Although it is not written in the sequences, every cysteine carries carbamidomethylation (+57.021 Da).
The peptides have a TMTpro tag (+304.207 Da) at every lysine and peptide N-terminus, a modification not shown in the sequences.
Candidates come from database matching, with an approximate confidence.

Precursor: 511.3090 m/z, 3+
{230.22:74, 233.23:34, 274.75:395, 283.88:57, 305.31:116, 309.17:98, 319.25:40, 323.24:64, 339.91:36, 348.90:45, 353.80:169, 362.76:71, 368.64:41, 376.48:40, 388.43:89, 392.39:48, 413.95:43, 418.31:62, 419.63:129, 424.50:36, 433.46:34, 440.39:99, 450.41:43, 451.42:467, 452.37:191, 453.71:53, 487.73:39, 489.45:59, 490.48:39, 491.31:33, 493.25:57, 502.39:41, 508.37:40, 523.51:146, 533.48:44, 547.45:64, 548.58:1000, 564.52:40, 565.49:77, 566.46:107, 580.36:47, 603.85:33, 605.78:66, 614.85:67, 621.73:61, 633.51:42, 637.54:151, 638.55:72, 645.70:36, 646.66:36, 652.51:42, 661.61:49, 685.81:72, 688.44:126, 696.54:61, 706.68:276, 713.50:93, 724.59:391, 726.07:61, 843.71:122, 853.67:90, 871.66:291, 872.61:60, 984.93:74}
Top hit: FANSFIPK
Confidence: 0.99
Mods: only the fixed ones | Formula: C61[13C]14H116N12[15N]4O17 | Calculated mass: 1530.9055 Da | Precursor error: -0.2 ppm | Explained intensity: 49% | Organism: Mus musculus | Measured neutral mass: 1530.905 Da | Stretches of unproven order: F1-A2
Ion assignments:
{230.22:74 (unassigned), 233.23:34 (unassigned), 274.75:395 (y2++), 283.88:57 (unassigned), 305.31:116 (unassigned), 309.17:98 (unassigned), 319.25:40 (unassigned), 323.24:64 (unassigned), 339.91:36 (unassigned), 348.90:45 (unassigned), 353.80:169 (b4-H2O++), 362.76:71 (unassigned), 368.64:41 (unassigned), 376.48:40 (unassigned), 388.43:89 (unassigned), 392.39:48 (unassigned), 413.95:43 (unassigned), 418.31:62 (unassigned), 419.63:129 (unassigned), 424.50:36 (a1), 433.46:34 (y1-H2O), 440.39:99 (unassigned), 450.41:43 (unassigned), 451.42:467 (y1), 452.37:191 (unassigned), 453.71:53 (unassigned), 487.73:39 (unassigned), 489.45:59 (unassigned), 490.48:39 (unassigned), 491.31:33 (unassigned), 493.25:57 (unassigned), 502.39:41 (unassigned), 508.37:40 (unassigned), 523.51:146 (b2), 533.48:44 (unassigned), 547.45:64 (unassigned), 548.58:1000 (y2), 564.52:40 (unassigned), 565.49:77 (unassigned), 566.46:107 (unassigned), 580.36:47 (unassigned), 603.85:33 (unassigned), 605.78:66 (unassigned), 614.85:67 (unassigned), 621.73:61 (unassigned), 633.51:42 (unassigned), 637.54:151 (b3), 638.55:72 (b3 isotope), 645.70:36 (unassigned), 646.66:36 (unassigned), 652.51:42 (unassigned), 661.61:49 (y3), 685.81:72 (unassigned), 688.44:126 (unassigned), 696.54:61 (unassigned), 706.68:276 (unassigned), 713.50:93 (unassigned), 724.59:391 (b4), 726.07:61 (unassigned), 843.71:122 (unassigned), 853.67:90 (b5-H2O), 871.66:291 (b5), 872.61:60 (b5 isotope), 984.93:74 (unassigned)}

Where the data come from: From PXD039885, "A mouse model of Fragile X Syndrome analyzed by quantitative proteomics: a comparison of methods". The material is from Mus musculus. The study compares seven quantitative proteomics strategies (label-free DDA, BoxCar, DIA, and several TMTpro methods including MS2, SPS-MS3, real-time search and complementary ion quantification) on cerebellum from wild type and Fmr1 knockout mice, a model of Fragile X Syndrome. Four biological replicates per genotype, each pooled from three mice, were prepared. In TMT runs all samples of both genotypes are multiplexed in one run. Recorded for this sample: material: cerebellum; tmt mix: wild type and Fmr1 knockout. Proteolysis: trypsin. These are HCD spectra acquired on Orbitrap Eclipse. Fragment m/z values are accurate only to about 0.5.